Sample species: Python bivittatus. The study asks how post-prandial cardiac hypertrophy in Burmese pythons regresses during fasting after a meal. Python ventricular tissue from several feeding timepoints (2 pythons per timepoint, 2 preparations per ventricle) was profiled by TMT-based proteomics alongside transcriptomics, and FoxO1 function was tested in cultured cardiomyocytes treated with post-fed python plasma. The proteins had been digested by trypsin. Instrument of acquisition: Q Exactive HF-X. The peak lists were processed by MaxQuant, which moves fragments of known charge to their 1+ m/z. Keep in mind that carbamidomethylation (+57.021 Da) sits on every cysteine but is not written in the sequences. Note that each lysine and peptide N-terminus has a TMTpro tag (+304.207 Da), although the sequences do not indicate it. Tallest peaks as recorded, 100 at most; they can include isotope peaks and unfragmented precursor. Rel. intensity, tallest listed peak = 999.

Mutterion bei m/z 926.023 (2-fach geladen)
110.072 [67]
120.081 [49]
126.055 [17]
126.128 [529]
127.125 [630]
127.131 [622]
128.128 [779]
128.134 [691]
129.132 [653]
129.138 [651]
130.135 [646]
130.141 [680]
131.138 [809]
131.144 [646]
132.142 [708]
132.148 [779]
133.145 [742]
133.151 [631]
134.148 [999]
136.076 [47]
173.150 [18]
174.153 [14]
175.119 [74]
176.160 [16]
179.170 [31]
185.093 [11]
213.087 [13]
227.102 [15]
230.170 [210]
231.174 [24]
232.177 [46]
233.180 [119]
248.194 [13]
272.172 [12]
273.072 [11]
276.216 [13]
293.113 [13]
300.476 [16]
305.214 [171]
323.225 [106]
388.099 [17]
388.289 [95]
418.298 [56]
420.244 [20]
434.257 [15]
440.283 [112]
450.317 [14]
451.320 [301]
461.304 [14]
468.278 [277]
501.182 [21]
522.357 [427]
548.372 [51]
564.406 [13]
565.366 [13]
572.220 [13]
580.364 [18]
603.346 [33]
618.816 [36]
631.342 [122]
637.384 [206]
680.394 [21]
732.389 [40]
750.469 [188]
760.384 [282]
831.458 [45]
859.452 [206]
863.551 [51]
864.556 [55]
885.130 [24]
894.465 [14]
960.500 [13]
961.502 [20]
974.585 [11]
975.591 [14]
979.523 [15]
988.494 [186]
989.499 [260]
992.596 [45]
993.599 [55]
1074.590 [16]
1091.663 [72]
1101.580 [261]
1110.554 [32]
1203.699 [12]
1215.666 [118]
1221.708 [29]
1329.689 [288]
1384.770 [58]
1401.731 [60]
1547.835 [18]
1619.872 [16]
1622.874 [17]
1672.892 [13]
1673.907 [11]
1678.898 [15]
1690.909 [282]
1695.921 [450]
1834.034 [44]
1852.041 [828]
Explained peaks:
134.148,reporter ion
131.138,reporter ion
128.128,reporter ion
132.148,reporter ion
133.145,reporter ion
132.142,reporter ion
128.134,reporter ion
130.141,reporter ion
129.132,reporter ion
129.138,reporter ion
130.135,reporter ion
131.144,reporter ion
133.151,reporter ion
127.125,reporter ion
127.131,reporter ion
126.128,reporter ion
522.357,y2+
451.320,y1+
1329.689,b8+
760.384,b3+
468.278,b1+
1101.580,b6+
859.452,b4+
637.384,y3+
750.469,y4+
988.494,b5+
305.214,cleaved tag
631.342,b2+
440.283,a1+
1091.663,y7+
993.599,y6+ isotope
864.556,y5+ isotope
863.551,y5+
136.076,imm. Y
831.458,a4+
992.596,y6+
732.389,a3+
603.346,a2+
960.500,a5+
293.113,int(YE)
974.585,y6-H2O+
Top hit: YYEVEILDAK
Confidence: near certain
Formula: C74[13C]14H137N13[15N]4O25; Calculated monoisotopic mass: 1850.0323 Da; Matched intensity: 80%; Backbone bonds with an ion: 9 of 9; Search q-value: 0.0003; Residues the ladder does not order: none